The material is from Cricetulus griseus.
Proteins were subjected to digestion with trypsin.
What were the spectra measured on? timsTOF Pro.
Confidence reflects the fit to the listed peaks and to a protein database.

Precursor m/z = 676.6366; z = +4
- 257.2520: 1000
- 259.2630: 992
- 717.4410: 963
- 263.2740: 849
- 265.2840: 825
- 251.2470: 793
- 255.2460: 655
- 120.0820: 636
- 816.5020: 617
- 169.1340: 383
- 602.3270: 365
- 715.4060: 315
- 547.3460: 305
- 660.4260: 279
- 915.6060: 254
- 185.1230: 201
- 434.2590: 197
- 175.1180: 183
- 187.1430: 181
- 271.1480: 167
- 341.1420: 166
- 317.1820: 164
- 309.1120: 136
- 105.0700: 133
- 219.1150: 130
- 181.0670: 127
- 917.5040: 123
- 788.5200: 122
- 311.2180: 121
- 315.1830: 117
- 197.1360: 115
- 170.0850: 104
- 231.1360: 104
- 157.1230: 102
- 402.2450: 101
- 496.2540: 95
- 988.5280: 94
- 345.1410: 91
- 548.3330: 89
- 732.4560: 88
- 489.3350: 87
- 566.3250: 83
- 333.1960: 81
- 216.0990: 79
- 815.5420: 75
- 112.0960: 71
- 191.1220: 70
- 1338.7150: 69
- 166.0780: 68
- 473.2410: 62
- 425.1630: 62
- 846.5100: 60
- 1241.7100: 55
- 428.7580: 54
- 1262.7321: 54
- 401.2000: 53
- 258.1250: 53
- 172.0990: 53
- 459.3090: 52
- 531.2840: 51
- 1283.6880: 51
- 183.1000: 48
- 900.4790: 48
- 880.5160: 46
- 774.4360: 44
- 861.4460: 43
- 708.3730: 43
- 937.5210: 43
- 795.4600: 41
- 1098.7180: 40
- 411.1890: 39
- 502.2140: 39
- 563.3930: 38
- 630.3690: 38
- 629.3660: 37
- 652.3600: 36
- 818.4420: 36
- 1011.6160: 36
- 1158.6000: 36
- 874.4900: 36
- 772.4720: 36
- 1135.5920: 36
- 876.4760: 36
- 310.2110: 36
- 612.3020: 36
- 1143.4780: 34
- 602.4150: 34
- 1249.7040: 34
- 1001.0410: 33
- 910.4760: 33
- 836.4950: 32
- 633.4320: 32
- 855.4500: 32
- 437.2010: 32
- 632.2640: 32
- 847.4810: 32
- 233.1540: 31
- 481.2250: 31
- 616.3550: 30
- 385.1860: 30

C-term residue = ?
That is arginine (R).

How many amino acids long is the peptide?
A total of 22 residues.

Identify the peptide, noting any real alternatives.
[+304.2071]-EIIGVVSQEPVLFATTIAENIR, 99%

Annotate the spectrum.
{"y1+": 175.1180, "y3+": 402.2450, "y4+": 531.2840, "y5+": 602.3270, "y6+": 715.4060, "y8+": 917.5040, "y9+": 988.5280, "y10+": 1135.5920, "b1+": 434.2590, "b2+": 547.3460, "b3+": 660.4260, "b4+": 717.4410, "b5+": 816.5020, "y8-NH3+": 900.4790, "b9-H2O+": 1241.7100, "a5+": 788.5200, "int PVL": 310.2110, "int SQE": 345.1410, "int PVLFAT": 629.3660, "imm. F": 120.0820}

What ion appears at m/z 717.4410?
m/z 717.4410, ion b4+, the first 4 residues (EIIG), charge 1+.

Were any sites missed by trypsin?
Count: 0.